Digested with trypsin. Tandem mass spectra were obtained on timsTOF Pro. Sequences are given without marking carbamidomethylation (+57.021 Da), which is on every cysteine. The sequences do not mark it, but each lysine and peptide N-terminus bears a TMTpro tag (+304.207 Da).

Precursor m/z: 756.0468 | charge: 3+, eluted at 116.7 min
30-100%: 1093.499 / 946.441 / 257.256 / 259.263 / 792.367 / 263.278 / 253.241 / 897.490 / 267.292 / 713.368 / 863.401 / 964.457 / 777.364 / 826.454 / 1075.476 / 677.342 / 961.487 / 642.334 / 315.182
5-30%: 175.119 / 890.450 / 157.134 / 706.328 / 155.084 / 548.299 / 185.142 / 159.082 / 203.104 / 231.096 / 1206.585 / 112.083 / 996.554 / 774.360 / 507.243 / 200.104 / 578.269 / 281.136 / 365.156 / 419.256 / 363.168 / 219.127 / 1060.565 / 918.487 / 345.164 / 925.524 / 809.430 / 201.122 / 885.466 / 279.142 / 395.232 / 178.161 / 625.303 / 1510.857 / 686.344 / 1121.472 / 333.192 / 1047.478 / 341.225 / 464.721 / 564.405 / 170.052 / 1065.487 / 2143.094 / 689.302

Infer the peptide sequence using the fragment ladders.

At charge 3+, a precursor m/z of 756.0468 gives a neutral mass of 2265.119 Da.

y series, read from the C-terminus, starting from water plus a proton (19.018):
y1 175.119: +156.101 = R
y ion 578.269: +403.150 = a gap, left open
y ion 706.328: +128.059 = Q
y ion 777.364: +71.036 = A
y ion 890.450: +113.086 = L/I
y ion 961.487: +71.037 = A
y ion 1060.565: +99.078 = V
From the last y ion to the whole peptide (MH+): 1205.56 = a gap, left open

We read the b series from the N-terminus, starting from a proton (1.007):
b1 419.256: +418.249 = N with the terminal +304.21
b2 548.299: +129.043 = E
b3 677.342: +129.043 = E
b4 792.367: +115.025 = D
b5 863.401: +71.034 = A
b6 964.457: +101.056 = T
b7 1093.499: +129.042 = E
b8 1206.585: +113.086 = L/I

What the steps support is NEEDATELVALAQ[403.150]R; they leave the rest open. L is written for L/I.

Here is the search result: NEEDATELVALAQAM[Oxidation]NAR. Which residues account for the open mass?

403.150: AM[Oxidation]NA, 403.153 by calculation
Total: 2265.123 Da calculated, 2265.119 Da from the precursor.

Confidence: 99%
Fragment assignments:
* 175.119 = y1
* 200.104 = internal AQ
* 203.104 = internal TE-CO
* 231.096 = internal TE
* 419.256 = b1
* 548.299 = b2
* 578.269 = y5
* 642.334 = y6-CH4SO
* 677.342 = b3
* 689.302 = y6-NH3
* 706.328 = y6
* 713.368 = y7-CH4SO
* 774.360 = b4-H2O
* 777.364 = y7
* 792.367 = b4
* 826.454 = y8-CH4SO
* 863.401 = b5
* 890.450 = y8
* 897.490 = y9-CH4SO
* 946.441 = b6-H2O
* 961.487 = y9
* 964.457 = b6
* 996.554 = y10-CH4SO
* 1060.565 = y10
* 1075.476 = b7-H2O
* 1093.499 = b7
* 1206.585 = b8